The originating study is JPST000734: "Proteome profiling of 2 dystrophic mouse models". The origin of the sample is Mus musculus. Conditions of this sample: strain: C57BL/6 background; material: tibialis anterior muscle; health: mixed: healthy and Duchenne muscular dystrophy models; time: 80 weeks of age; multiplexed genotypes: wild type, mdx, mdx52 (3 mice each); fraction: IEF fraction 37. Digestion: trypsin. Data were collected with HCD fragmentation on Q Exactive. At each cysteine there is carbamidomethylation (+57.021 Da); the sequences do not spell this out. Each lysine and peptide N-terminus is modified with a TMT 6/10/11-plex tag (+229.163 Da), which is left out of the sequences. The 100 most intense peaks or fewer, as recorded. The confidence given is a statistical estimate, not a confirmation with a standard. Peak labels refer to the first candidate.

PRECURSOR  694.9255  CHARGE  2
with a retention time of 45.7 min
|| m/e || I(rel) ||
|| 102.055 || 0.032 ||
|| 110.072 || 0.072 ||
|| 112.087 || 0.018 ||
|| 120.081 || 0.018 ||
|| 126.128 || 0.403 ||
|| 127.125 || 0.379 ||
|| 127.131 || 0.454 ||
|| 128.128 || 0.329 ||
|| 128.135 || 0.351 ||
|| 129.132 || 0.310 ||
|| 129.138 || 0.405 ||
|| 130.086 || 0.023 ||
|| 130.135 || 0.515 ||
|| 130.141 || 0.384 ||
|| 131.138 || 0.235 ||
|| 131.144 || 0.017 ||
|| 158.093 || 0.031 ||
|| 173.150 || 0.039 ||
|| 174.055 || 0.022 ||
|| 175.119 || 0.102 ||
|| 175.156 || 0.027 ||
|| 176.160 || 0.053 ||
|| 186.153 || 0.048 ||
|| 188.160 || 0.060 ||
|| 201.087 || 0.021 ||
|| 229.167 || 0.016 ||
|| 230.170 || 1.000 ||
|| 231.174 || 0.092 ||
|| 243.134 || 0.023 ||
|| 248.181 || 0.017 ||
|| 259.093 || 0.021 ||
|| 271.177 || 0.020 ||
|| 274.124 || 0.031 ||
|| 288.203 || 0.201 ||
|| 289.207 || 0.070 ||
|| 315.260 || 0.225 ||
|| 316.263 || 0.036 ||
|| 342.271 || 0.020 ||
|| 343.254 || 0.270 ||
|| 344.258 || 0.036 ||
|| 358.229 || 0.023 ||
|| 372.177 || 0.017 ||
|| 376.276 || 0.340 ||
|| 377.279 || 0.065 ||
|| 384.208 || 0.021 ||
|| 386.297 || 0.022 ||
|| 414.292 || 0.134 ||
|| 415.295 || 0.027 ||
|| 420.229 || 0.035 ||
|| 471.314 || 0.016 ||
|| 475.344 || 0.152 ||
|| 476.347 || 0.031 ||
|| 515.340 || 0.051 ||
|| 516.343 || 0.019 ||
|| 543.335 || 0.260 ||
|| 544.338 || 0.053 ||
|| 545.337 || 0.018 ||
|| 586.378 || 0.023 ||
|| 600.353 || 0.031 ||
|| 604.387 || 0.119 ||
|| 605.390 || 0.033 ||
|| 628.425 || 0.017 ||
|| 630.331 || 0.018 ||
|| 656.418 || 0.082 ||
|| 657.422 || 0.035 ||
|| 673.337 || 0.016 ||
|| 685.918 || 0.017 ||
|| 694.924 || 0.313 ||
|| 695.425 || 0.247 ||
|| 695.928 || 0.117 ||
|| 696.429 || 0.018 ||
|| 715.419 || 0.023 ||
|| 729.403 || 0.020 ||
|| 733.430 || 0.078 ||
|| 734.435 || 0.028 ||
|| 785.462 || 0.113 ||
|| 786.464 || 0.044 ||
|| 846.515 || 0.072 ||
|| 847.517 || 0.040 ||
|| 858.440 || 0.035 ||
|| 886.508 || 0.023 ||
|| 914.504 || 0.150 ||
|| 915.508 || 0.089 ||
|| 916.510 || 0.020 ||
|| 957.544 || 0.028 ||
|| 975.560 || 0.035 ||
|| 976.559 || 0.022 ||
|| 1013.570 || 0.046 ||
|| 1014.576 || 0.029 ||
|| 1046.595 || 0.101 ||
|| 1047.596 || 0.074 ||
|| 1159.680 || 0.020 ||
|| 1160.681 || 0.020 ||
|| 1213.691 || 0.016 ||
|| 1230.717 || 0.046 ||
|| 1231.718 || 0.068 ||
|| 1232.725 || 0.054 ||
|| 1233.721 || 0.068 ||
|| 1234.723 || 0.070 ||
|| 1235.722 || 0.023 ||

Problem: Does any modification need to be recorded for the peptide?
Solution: Yes - deamidation on Q3.

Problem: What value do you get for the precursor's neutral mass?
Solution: The neutral mass is 1387.836 Da, from (m/z − 1.00728) × 2.

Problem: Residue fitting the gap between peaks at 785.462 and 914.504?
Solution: The gap comes to 129.042. The residue that fits is glutamate (E), residue mass 129.043.

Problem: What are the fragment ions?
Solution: 376.276 y1 +K, 475.344 y2 +V, 604.387 y3 +E, 733.430 y4 +E, 846.515 y5 +L, 975.560 y6 +Q(+0.98), 1046.595 y7 +A, 343.254 b1 +I, 414.292 b2 +A, 543.335 b3 +Q(+0.98), 656.418 b4 +L, 785.462 b5 +E, 914.504 b6 +E, 1013.570 b7 +V, 586.378 y3-H2O, 715.419 y4-H2O, 957.544 y6-H2O, 315.260 a1, 386.297 a2, 515.340 a3, 628.425 a4, 886.508 a6, 685.918 prec-H2O^2, 694.924 prec^2, 201.087 internal-AQ(+0.98), 243.134 internal-Q(+0.98)L, 259.093 internal-EE, 372.177 internal-Q(+0.98)LE, 102.055 Imm-E, 230.170 tag ion, 126.128 tag reporter, 127.125 tag reporter, 127.131 tag reporter, 128.128 tag reporter, 128.135 tag reporter, 129.132 tag reporter, 129.138 tag reporter, 130.135 tag reporter, 130.141 tag reporter, 131.138 tag reporter, 131.144 tag reporter, 231.174 tag ion M+1, 316.263 a1 M+1, 344.258 b1 M+1, 377.279 y1 M+1, 415.295 b2 M+1, 476.347 y2 M+1, 516.343 a3 M+1, 544.338 b3 M+1, 545.337 b3 M+2, 605.390 y3 M+1, 657.422 b4 M+1, 695.425 prec^2 M+1, 695.928 prec^2 M+2, 696.429 prec^2 M+3, 734.435 y4 M+1, 786.464 b5 M+1, 847.517 y5 M+1, 915.508 b6 M+1, 916.510 b6 M+2, 976.559 y6 M+1, 1014.576 b7 M+1, 1047.596 y7 M+1

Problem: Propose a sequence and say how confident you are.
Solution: IAQ(+0.98)LEEVK
Certainty: very high, 99%

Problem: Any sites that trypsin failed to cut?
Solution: No, none.

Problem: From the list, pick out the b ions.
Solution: b1, b2, b3, b4, b5, b6 and b7.

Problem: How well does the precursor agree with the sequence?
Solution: With a calculated m/z of 694.9237, the error comes to +2.6 ppm.